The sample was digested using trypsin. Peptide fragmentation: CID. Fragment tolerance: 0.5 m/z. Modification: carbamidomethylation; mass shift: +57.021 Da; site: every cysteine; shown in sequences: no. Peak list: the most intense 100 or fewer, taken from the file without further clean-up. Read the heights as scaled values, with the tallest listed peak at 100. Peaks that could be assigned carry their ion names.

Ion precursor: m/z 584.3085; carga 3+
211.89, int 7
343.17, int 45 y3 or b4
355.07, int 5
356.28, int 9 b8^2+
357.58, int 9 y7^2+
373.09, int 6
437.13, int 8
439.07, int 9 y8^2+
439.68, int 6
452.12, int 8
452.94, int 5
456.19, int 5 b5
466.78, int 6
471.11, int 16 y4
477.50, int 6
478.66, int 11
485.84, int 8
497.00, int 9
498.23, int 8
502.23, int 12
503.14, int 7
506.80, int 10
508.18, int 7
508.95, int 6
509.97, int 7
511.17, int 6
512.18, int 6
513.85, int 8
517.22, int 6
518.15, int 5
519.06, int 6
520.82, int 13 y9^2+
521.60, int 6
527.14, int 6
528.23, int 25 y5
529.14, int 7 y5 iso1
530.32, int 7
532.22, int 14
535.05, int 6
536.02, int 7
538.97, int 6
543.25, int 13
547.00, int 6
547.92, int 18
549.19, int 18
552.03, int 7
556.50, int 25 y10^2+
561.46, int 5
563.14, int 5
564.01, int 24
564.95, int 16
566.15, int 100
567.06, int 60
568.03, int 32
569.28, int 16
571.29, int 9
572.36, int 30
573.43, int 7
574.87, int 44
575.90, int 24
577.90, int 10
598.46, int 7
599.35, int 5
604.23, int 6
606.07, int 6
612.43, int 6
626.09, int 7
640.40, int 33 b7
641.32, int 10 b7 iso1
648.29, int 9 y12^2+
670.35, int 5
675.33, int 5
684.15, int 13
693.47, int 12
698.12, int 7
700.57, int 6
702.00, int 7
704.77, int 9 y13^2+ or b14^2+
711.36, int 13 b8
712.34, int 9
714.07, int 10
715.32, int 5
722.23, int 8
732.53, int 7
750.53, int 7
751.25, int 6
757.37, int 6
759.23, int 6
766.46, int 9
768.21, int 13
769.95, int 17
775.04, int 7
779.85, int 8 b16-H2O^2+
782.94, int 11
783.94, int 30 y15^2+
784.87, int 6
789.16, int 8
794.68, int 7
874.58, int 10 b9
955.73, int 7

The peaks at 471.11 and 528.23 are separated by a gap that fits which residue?
The step is 57.12; glycine (G) has residue mass 57.02 and matches it.

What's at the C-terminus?
Arginine (R).

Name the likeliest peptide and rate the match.
* ALSALLAAYYDAGQPAR [99%]

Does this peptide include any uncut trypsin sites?
It has none.

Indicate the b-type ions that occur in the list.
b5, b7, b8 and b9.

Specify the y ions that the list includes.
y4, y5, y7, y8, y9, y10, y12 and y15.

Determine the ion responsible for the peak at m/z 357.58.
Peak at m/z 357.58, assigned y7^2+: the last 7 residues (DAGQPAR), charge 2+.